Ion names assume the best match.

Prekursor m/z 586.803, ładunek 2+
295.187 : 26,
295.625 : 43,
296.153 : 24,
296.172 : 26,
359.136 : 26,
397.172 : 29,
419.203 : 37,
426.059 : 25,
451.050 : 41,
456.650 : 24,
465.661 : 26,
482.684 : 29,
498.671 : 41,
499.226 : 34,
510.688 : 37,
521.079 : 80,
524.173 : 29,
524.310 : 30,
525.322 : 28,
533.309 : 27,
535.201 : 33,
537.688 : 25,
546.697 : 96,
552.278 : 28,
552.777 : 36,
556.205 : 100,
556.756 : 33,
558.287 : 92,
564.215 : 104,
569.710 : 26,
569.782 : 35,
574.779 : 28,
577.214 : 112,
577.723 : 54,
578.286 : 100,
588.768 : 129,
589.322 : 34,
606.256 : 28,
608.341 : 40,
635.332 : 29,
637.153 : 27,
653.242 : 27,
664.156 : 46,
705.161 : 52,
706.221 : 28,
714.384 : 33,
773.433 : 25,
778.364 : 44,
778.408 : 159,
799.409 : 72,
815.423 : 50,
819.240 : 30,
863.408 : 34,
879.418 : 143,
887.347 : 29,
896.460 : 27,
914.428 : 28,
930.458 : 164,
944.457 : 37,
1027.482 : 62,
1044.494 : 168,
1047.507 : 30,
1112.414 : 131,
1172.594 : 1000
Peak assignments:
558.287: y4
578.286: precursor-NH3++
714.384: y6
778.364: b7
815.423: y7
879.418: b8
930.458: y8
1027.482: y9-NH3
1044.494: y9
1172.594: precursor
Shortlist:
#1 KNDTGVYTFK (prob. 99%)
Modified residues: none; Chemical formula: C53H81N13O17; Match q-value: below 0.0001; Precursor neutral mass: 1171.591 Da

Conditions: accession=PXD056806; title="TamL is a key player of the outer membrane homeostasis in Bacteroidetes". Derived from Flavobacterium johnsoniae. Conditions of this sample: medium: CYE medium. Peptides were produced with trypsin as the protease. Tandem mass spectra were obtained on timsTOF Pro.